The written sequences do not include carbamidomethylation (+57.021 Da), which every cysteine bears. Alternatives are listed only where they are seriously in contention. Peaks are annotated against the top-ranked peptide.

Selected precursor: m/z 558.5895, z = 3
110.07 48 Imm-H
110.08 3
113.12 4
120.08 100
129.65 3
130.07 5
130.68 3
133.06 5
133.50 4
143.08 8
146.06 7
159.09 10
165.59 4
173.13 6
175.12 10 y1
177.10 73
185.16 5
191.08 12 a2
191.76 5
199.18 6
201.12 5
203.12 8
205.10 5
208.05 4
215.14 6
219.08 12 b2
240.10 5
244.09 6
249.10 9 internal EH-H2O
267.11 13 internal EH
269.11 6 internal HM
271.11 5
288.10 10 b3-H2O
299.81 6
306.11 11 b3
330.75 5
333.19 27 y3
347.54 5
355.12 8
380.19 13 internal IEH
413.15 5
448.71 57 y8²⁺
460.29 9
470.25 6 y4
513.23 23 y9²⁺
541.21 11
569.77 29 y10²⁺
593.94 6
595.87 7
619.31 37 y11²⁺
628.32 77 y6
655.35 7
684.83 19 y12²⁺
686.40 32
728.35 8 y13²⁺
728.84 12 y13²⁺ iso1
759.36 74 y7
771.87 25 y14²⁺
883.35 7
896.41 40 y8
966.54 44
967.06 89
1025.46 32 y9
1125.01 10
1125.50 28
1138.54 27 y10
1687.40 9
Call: MSSMVIEHMASHGTR
Conf.: 99%
Mods: none; Monoisotopic mass: 1672.7484 Da; Cleavages seen: 12 of 14; Source protein: Thioredoxin reductase 2, mitochondrial (TXNRD2, Q9NNW7); Species: Homo sapiens; Order taken from the database: A10-S11, G13-T14

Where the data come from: The sample was sourced from Homo sapiens. The data were collected using HCD fragmentation.